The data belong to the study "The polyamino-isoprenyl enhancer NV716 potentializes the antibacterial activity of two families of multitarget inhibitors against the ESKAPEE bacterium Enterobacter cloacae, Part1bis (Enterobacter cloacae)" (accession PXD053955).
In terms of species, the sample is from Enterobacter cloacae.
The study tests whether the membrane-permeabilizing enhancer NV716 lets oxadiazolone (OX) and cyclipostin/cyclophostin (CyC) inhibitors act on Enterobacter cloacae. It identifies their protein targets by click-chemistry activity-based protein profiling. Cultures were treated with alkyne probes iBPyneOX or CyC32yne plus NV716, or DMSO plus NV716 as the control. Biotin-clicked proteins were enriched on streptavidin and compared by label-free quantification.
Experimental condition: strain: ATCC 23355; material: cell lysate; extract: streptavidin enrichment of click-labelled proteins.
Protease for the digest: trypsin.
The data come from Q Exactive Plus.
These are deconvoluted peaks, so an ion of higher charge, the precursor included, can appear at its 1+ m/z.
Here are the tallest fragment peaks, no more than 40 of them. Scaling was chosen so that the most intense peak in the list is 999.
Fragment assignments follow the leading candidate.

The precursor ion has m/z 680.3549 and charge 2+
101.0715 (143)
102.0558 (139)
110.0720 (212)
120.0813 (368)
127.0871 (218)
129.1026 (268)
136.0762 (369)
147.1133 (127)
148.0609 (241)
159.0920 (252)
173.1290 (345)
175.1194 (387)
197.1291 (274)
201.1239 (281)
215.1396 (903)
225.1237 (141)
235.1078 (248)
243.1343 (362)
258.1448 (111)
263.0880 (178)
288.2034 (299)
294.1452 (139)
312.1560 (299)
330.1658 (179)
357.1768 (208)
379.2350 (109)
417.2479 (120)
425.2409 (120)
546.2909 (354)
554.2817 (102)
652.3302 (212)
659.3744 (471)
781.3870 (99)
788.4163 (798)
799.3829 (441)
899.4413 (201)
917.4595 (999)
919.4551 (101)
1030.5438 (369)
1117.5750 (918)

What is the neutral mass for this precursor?
Applying (m/z − 1.00728) × 2 yields 1358.695 Da.

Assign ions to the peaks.
102.0558 [a1]; 173.1290 [internal-LS-CO]; 175.1194 [y1]; 201.1239 [internal-LS]; 215.1396 [a2]; 225.1237 [b2-H2O]; 243.1343 [b2]; 288.2034 [y2]; 312.1560 [b3-H2O]; 330.1658 [b3]; 417.2479 [y3]; 425.2409 [b4-H2O]; 546.2909 [y4]; 554.2817 [b5-H2O]; 659.3744 [y5]; 788.4163 [y6]; 899.4413 [y7-H2O]; 917.4595 [y7]; 1030.5438 [y8]; 1117.5750 [y9]

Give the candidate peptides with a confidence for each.
ELSLEEIEEIR
Estimated probability: 99%

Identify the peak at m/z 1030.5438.
Ion y8 is the peak at m/z 1030.5438: the last 8 residues (LEEIEEIR), charge 1+.